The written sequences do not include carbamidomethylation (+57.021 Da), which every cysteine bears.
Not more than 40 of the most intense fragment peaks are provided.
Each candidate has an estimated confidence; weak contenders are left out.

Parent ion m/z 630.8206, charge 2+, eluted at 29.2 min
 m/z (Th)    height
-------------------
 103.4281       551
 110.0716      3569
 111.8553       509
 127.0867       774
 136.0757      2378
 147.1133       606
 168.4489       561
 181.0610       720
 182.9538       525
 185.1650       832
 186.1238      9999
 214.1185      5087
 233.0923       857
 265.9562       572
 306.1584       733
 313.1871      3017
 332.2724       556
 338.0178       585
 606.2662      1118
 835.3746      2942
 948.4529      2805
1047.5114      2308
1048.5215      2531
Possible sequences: {"NVVITQGNEMR": "99%"}
PTMs: none
Chemical formula: C51H89N17O18S
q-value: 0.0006
Order not fixed by the main ion series: N1-V2, T5-Q6, G7-E9, M10-R11
Fragment ions:
a2	186.1238
b2	214.1185
b3	313.1871
y7	835.3746
y8	948.4529
y9 isotope	1048.5215
y9	1047.5114
y5	606.2662
y2	306.1584

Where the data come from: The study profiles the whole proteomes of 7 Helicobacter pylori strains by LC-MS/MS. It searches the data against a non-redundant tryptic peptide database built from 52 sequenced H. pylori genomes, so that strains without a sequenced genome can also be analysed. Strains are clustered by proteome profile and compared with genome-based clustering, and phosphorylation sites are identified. Experimental condition: organism: Helicobacter pylori. Proteins were subjected to digestion with trypsin.